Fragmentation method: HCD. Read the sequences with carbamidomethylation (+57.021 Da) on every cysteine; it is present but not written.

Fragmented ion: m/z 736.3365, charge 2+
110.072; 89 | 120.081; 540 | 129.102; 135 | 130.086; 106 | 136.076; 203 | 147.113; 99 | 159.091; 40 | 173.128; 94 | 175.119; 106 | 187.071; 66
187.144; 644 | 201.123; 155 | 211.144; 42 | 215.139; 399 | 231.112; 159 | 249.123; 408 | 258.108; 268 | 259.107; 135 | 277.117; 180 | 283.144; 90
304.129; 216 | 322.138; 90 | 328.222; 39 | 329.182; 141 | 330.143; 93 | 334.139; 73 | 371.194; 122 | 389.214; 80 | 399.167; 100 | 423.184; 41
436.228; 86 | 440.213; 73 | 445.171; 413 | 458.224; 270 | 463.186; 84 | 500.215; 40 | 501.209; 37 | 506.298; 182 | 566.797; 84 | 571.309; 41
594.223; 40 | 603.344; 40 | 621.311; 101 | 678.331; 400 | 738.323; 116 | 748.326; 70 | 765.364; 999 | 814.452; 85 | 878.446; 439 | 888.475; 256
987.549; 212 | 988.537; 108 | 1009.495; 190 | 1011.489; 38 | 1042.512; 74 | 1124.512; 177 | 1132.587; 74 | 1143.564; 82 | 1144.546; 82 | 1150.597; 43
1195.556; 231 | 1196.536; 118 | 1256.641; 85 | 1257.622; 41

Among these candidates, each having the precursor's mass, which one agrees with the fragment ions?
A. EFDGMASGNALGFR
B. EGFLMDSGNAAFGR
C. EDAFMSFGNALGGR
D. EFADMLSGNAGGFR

EFADMLSGNAGGFR, choice D.

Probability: 99%
Ion assignments:
| m/z | ion |
|---|---|
| 175.119 | y1+ |
| 436.228 | y4+ |
| 621.311 | y6+ |
| 678.331 | y7+ |
| 765.364 | y8+ |
| 878.446 | y9+ |
| 1009.495 | y10+ |
| 1124.512 | y11+ |
| 1195.556 | y12+ |
| 277.117 | b2+ |
| 463.186 | b4+ |
| 594.223 | b5+ |
| 259.107 | b2-H2O+ |
| 330.143 | b3-H2O+ |
| 445.171 | b4-H2O+ |
| 249.123 | a2+ |
| 173.128 | internal-LS-CO |
| 187.071 | internal-AD |
| 201.123 | internal-LS |
| 334.139 | internal-FAD |
| 120.081 | Imm-F |